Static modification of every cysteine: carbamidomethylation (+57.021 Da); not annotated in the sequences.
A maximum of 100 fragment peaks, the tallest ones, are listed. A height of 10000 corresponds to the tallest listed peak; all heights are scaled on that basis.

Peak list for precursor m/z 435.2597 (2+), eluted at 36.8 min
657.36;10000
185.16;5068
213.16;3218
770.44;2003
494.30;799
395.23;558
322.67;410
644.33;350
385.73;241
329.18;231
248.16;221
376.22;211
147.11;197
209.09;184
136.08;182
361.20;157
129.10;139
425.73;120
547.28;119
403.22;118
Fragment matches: 129.10 -> y1-H2O+, 136.08 -> Imm-Y, 147.11 -> y1+, 185.16 -> a2+, 213.16 -> b2+, 248.16 -> y2+, 329.18 -> y5++, 376.22 -> b3+, 385.73 -> y6++, 395.23 -> y3+, 494.30 -> y4+, 657.36 -> y5+, 770.44 -> y6+
Best match: VLYVFTK
Confidence: 0.99
Alternatives: none
PTMs: none | Molecular formula: C44H68N8O10 | Theoretical neutral mass: 868.5058 Da | Precursor neutral mass: 868.505 Da

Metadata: Conditions of this sample: run type: standard. Which fragmentation method? HCD. No biological sample was used; the peptides were synthesised.